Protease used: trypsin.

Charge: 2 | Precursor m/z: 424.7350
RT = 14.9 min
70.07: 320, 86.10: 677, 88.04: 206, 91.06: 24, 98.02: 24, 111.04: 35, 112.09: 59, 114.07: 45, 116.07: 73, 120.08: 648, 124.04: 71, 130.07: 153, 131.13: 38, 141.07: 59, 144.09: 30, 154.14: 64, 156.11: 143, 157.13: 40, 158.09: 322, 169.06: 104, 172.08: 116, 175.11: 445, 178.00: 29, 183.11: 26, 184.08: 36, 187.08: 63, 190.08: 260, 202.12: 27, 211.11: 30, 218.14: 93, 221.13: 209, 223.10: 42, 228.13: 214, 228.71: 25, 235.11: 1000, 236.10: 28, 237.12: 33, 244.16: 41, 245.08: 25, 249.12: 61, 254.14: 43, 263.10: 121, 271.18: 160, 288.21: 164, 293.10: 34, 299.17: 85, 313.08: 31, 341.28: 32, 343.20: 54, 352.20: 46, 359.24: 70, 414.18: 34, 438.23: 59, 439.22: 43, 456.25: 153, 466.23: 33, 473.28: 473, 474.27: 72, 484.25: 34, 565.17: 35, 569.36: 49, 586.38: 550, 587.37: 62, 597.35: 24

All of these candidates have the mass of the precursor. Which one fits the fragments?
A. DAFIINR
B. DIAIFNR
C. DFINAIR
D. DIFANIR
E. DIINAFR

C fits best. Matched fragment ions of the b and y series: 0 for A, 0 for B, 5 for C, 2 for D and 2 for E.

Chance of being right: 95%
Identified fragments: immonium L/I (86.10), immonium R-NH3 (112.09), immonium F (120.08), y1-NH3 (158.09), int(IN) (228.13), a2 (235.11), b2 (263.10), y2-NH3 (271.18), y2 (288.21), y3 (359.24), y4-NH3 (456.25), y4 (473.28), y5-NH3 (569.36), y5 (586.38)